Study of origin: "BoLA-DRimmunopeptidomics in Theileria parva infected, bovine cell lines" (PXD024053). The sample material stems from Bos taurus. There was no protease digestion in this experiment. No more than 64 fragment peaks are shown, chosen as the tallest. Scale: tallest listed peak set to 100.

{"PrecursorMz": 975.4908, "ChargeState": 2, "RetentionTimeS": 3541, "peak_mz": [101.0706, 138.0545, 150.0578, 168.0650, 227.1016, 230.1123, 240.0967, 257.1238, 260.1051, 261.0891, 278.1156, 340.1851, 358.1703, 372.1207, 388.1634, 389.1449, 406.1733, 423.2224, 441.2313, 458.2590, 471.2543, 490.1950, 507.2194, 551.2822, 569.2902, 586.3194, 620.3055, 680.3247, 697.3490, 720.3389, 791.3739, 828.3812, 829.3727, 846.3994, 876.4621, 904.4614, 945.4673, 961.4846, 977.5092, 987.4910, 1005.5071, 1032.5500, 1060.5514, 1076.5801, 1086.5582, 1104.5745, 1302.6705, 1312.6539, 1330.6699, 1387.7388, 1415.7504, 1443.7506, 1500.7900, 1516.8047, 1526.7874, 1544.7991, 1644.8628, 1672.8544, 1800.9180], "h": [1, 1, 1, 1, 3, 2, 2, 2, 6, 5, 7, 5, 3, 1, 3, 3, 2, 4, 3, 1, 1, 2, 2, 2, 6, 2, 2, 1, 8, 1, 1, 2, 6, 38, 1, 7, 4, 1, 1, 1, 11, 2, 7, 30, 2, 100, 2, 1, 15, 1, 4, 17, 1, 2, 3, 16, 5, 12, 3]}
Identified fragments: 1104.5745 [b10] | 846.3994 [y7] | 1076.5801 [a10] | 1443.7506 [b13] | 1544.7991 [b14] | 1330.6699 [b12] | 1672.8544 [b15] | 1005.5071 [b9] | 697.3490 [internal-PELTQQ] | 904.4614 [b8] | 278.1156 [y2] | 829.3727 [y7-NH3] | 569.2902 [internal-PELTQ] | 260.1051 [y2-H2O] | 261.0891 [y2-NH3] | 340.1851 [internal-PEL] | 1644.8628 [a15] | 1415.7504 [a13] | 945.4673 [y8] | 1526.7874 [b14-H2O] | 389.1449 [y3-NH3] | 388.1634 [y3-H2O] | 227.1016 [internal-PE] | 358.1703 [internal-TQQ] | 441.2313 [internal-PELT] | 1800.9180 [b16] | 1516.8047 [a14] | 620.3055 [y5] | 1086.5582 [b10-H2O] | 507.2194 [y4] | 406.1733 [y3] | 230.1123 [internal-TQ] | 828.3812 [y7-H2O] | 1302.6705 [a12] | 490.1950 [y4-NH3] | 257.1238 [internal-QQ] | 101.0706 [imm(Q)] | 876.4621 [a8] | 150.0578 [y1] | 987.4910 [b9-H2O] | 977.5092 [a9] | 791.3739 [b7] | 720.3389 [b6] | 1312.6539 [b12-H2O] | 471.2543 [internal-LTQQ]
Putative peptide: GSQQYRALTVPELTQQM
Certainty: 0.99
Elemental formula: C83H136N24O28S; Precursor error: -0.3 ppm; Neutral mass: 1948.967 Da; Residues the ladder does not order: G1-R6, P11-E12